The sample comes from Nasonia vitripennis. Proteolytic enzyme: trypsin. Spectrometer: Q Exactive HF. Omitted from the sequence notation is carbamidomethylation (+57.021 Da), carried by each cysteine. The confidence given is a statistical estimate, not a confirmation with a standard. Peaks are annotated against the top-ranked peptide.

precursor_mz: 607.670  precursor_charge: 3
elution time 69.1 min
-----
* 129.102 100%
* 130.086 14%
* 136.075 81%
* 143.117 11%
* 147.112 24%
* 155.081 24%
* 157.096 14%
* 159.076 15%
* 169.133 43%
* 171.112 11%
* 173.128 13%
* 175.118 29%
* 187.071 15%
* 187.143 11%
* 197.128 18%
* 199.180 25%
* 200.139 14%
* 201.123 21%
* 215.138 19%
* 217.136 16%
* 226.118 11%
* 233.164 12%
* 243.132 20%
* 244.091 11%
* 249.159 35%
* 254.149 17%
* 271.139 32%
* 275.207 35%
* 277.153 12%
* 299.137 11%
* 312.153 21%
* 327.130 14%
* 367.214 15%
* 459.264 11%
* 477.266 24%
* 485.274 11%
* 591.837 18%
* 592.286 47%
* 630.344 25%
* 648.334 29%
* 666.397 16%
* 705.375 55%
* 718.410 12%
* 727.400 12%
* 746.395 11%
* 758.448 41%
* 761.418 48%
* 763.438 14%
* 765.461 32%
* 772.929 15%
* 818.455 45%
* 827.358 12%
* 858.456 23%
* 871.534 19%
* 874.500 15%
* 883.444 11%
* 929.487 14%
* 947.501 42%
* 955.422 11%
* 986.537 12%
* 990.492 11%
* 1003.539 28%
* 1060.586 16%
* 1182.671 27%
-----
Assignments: y1 at 147.112; y2 at 275.207; y4 at 477.266; y5 at 592.286; y6 at 705.375; y7 at 818.455; y8 at 947.501; y9 at 1060.586; y13²⁺ at 772.929; b2 at 277.153; b5 at 648.334; b6 at 761.418; b7 at 874.500; b8 at 1003.539; y1-H2O at 129.102; y1-NH3 at 130.086; y8-H2O at 929.487; a2 at 249.159; internal LE-CO at 215.138; internal LE at 243.132; internal DQ at 244.091; internal LKDQ at 485.274; imm(Y) at 136.075
Candidate: YLKDQILEIIDSDKK (confidence 0.99)
Calculated monoisotopic mass: 1819.9931 Da
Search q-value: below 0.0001
Measured neutral mass: 1819.988 Da